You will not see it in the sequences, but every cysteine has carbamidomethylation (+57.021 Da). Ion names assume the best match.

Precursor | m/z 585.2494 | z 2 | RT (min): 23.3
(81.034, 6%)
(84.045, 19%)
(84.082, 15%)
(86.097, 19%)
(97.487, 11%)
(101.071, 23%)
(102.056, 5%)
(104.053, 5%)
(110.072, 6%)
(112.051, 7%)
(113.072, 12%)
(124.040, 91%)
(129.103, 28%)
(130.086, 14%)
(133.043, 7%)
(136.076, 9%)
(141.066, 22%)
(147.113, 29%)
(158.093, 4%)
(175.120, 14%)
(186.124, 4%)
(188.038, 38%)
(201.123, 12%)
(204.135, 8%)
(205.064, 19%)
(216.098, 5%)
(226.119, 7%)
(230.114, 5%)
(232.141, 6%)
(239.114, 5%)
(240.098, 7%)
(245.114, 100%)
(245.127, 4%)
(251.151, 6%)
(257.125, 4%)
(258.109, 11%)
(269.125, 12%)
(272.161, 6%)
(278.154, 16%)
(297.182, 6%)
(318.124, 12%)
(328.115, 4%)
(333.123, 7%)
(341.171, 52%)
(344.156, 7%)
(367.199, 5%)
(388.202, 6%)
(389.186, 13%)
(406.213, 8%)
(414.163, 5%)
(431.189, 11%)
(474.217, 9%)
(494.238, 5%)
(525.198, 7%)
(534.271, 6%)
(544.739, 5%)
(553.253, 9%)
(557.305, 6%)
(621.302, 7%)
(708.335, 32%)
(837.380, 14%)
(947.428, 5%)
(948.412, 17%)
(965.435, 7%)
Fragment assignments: [(147.113, "y1 +K"), (278.154, "y2 +M"), (406.213, "y3 +Q"), (534.271, "y4 +Q"), (621.302, "y5 +S"), (708.335, "y6 +S"), (837.380, "y7 +E"), (965.435, "y8 +Q"), (205.064, "b2 +GM(+15.99)"), (333.123, "b3 +Q"), (129.103, "y1-H2O"), (130.086, "y1-NH3"), (388.202, "y3-H2O"), (389.186, "y3-NH3"), (947.428, "y8-H2O"), (948.412, "y8-NH3"), (474.217, "y8-H2O^2+"), (141.066, "b2-CH4SO"), (269.125, "b3-CH4SO"), (553.253, "prec-CH4SO^2+"), (344.156, "internal SQQ"), (431.189, "internal SSQQ"), (84.045, "immonium E-H2O"), (84.082, "immonium K-NH3"), (101.071, "immonium Q"), (102.056, "immonium E"), (104.053, "immonium M")]
Possible identities:
* GM(+15.99)QESSQQMK [0.99]
PTMs: oxidation on M2
Calculated monoisotopic mass: 1168.4853 Da
Mass error: -0.9 ppm
Matched intensity: 41%
Backbone bonds with an ion: 8 of 9
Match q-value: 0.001
Observed mass: 1168.484 Da

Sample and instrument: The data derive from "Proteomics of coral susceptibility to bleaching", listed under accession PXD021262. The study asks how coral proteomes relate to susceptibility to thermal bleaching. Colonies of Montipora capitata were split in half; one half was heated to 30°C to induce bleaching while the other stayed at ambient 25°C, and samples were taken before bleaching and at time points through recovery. Sample conditions: organism: Montipora capitata; material: coral tissue and skeletal matrix. Proteins were digested with trypsin. Tandem mass spectra were obtained on Q Exactive by means of HCD fragmentation.